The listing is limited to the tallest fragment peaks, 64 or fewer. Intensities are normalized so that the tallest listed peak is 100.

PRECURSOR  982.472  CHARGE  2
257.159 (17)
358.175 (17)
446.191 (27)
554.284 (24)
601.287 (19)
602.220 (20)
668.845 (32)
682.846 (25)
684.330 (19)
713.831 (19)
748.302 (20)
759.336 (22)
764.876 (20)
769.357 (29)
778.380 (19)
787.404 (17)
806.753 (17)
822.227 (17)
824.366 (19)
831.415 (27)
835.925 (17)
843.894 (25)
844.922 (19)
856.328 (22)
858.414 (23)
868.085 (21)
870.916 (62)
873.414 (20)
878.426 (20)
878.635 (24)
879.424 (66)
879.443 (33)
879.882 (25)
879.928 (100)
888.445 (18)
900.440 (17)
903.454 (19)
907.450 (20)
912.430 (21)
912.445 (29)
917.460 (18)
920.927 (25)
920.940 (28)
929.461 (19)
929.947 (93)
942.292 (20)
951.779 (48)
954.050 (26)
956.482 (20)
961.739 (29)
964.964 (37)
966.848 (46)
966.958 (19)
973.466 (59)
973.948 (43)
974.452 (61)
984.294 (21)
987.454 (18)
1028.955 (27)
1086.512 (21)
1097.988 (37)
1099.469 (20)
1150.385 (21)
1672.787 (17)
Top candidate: GAKPAGGDFGEVLNSTANATS (fairly high)
Share of listed intensity explained: 39%; Bonds covered: 7 of 20; Protein: Tumor protein D52 (Tpd52, Q62393); Location: 189-209; Neutral mass: 1962.929 Da; Order not shown by the fragments: G1-K3, P4-G10, L13-N18
Ion assignments: 257.159 is b_3; 446.191 is y_5-NH3; 748.302 is y_8-NH3; 778.380 is b_17-NH3++; 843.894 is b_18++; 858.414 is b_10; 870.916 is b_19-NH3++; 878.426 is y_9; 879.424 is b_19++; 879.928 is b_19++ M+1; 920.940 is b_20-H2O++; 929.947 is b_20++; 973.466 is prec-H2O++; 973.948 is prec-NH3++; 974.452 is prec-NH3++ M+1; 987.454 is b_11; 1086.512 is b_12

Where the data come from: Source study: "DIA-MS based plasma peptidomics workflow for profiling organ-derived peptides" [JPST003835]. This sample is of Mus musculus origin. The sample: material: kidney; extract: endogenous peptide extract. The peptides were measured without protease digestion. These spectra were measured on timsTOF HT.